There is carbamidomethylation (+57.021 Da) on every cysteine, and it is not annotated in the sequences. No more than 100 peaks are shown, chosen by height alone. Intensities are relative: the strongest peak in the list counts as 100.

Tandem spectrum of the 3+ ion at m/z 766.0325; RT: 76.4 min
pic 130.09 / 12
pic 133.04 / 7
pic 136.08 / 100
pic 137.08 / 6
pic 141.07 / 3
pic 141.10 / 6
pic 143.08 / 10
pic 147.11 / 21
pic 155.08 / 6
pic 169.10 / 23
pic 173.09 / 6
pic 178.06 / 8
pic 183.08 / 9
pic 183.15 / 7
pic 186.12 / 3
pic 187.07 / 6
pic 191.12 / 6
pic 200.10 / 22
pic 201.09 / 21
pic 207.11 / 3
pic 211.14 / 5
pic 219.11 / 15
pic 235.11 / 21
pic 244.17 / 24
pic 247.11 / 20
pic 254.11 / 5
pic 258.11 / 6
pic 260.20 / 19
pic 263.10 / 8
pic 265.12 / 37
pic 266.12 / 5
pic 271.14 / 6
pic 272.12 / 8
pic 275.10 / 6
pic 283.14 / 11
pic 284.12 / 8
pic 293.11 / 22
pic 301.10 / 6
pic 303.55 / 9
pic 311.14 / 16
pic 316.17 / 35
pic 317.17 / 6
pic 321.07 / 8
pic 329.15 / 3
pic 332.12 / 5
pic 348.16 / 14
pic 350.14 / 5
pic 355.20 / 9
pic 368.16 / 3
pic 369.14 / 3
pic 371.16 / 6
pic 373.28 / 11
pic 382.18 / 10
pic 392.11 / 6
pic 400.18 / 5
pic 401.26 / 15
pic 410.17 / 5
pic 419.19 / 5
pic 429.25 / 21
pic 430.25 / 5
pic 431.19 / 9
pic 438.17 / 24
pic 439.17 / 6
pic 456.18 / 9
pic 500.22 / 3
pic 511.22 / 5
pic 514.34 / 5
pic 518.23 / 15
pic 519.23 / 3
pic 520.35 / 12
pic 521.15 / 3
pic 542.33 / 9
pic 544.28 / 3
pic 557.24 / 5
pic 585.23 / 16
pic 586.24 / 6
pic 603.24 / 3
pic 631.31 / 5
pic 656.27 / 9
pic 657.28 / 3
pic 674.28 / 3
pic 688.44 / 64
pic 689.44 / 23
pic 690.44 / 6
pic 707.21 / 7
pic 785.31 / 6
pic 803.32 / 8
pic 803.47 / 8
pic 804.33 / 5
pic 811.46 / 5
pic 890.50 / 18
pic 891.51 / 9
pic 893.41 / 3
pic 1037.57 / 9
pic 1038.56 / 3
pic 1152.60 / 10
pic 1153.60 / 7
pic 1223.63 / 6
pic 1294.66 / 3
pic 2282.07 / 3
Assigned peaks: 147.11 [y1 +K], 260.20 [y2 +L], 373.28 [y3 +I], 520.35 [y4 +F], 688.44 [y6 +PA], 803.47 [y7 +D], 890.50 [y8 +S], 1037.57 [y9 +F], 1152.60 [y10 +D], 1223.63 [y11 +A], 1294.66 [y12 +A], 293.11 [b2 +EY], 456.18 [b3 +Y], 603.24 [b4 +F], 674.28 [b5 +A], 803.32 [b6 +E], 130.09 [y1-NH3], 275.10 [b2-H2O], 438.17 [b3-H2O], 585.23 [b4-H2O], 656.27 [b5-H2O], 785.31 [b6-H2O], 265.12 [a2], 141.10 [internal PA-CO], 143.08 [internal AA], 169.10 [internal PA], 173.09 [internal AE-CO], 183.08 [internal AE-H2O], 187.07 [internal AD], 191.12 [internal FA-CO], 200.10 [internal AQ], 201.09 [internal AE], 207.11 [internal FS-CO], 219.11 [internal FA], 235.11 [internal FS], 254.11 [internal AEA-H2O], 258.11 [internal AAD], 263.10 [internal DF], 271.14 [internal AQA], 272.12 [internal AEA], 283.14 [internal YF-CO], 284.12 [internal DPA], 311.14 [internal YF], 316.17 [internal PAF], 329.15 [internal EAQ], 332.12 [internal DFS-H2O], 348.16 [internal FAE], 350.14 [internal DFS], 371.16 [internal SDPA], 382.18 [internal YFA], 400.18 [internal AEAQ], 419.19 [internal FAEA], 429.25 [internal PAFI], 431.19 [internal DPAF], 511.22 [internal YFAE], 542.33 [internal PAFIL], 136.08 [imm Y], 137.08 [imm Y 13C], 266.12 [a2 13C], 317.17 [internal PAF 13C], 430.25 [internal PAFI 13C], 439.17 [b3-H2O 13C], 586.24 [b4-H2O 13C], 657.28 [b5-H2O 13C], 689.44 [y6 13C], 690.44 [y6 13C2], 804.33 [b6 13C], 891.51 [y8 13C], 1038.56 [y9 13C], 1153.60 [y10 13C]
Candidates: {"EYYFAEAQAADFSDPAFILK": "secure, 99%"}
Error: +0.9 ppm
Backbone bonds with an ion: 16 of 19
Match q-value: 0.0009
Protein's organism: Equus caballus

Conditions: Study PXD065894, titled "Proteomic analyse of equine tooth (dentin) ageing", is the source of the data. Species: Equus caballus. The proteins had been digested by trypsin. Spectrometer: Q Exactive HF.